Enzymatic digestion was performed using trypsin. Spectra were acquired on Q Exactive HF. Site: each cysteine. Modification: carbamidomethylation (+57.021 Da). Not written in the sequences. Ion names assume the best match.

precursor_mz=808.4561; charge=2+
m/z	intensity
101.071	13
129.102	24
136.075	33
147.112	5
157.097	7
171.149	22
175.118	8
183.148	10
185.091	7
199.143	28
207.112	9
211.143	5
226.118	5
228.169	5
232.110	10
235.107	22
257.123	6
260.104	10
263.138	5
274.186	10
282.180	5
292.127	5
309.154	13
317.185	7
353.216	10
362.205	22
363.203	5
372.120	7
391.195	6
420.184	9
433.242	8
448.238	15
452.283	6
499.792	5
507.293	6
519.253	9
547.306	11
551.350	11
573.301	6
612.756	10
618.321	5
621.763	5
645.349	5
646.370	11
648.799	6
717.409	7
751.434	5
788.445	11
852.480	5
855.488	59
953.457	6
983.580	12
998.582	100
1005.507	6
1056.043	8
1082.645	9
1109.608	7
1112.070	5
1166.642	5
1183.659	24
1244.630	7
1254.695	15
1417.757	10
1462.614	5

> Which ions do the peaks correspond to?
y1 +K = 147.112 | y4 +AET = 448.238 | y5 +V = 547.306 | y6 +V = 646.370 | y7 +A = 717.409 | y8 +A = 788.445 | y10 +PI = 998.582 | y10(2+) = 499.792 | y12 +GQ = 1183.659 | y13 +A = 1254.695 | y14 +Y = 1417.757 | b2 +VV = 199.143 | b3 +Y = 362.205 | b4 +A = 433.242 | b6 +GQ = 618.321 | y1-H2O = 129.102 | y11-NH3 = 1109.608 | y12-NH3 = 1166.642 | a2 = 171.149 | int PI-CO = 183.148 | int YA-CO = 207.112 | int PI = 211.143 | int QP = 226.118 | int YA = 235.107 | int AGQ = 257.123 | int VY = 263.138 | int PIA = 282.180 | int YAG = 292.127 | int PIAA = 353.216 | int VYAG = 391.195 | int YAGQ = 420.184 | int PIAAV = 452.283 | int PIAAVV = 551.350 | immonium Q = 101.071 | immonium Y = 136.075

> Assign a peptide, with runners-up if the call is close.
VVYAGQPIAAVVAETK, probability 99%

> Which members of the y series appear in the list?
y1, y4, y5, y6, y7, y8, y10, y12, y13 and y14.

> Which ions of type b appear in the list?
b2, b3, b4 and b6.

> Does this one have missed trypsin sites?
Missed cleavages: none.